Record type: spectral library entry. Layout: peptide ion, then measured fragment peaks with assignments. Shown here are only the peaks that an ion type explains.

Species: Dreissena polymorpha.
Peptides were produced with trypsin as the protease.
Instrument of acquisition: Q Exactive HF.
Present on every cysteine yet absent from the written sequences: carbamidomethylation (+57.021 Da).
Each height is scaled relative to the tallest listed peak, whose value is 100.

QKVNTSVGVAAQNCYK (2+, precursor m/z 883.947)
1010.471 | 100 y9
239.149 | 85 b2-H2O
854.380 | 73 y7
129.102 | 71 y1-H2O
240.133 | 70 b2-NH3
356.228 | 56 b3
783.344 | 47 y6
1196.572 | 47 y11
1411.660 | 42 y13
1109.536 | 41 y10
712.302 | 39 y5
584.245 | 38 y4
1510.719 | 38 y14
339.202 | 29 b3-NH3
874.935 | 28 precursor-H2O²⁺
470.205 | 25 y3
1297.612 | 25 y12
257.161 | 20 b2
338.218 | 19 b3-H2O
953.445 | 18 y8
695.280 | 11 y5-NH3
1394.632 | 11 y13-NH3
310.174 | 10 y2
567.222 | 8 y4-NH3
136.075 | 7 Y immonium
470.275 | 6 b4
453.247 | 6 b4-NH3
256.165 | 6 int. VGV
739.401 | 6 b7-H2O
Confidence: high, 99%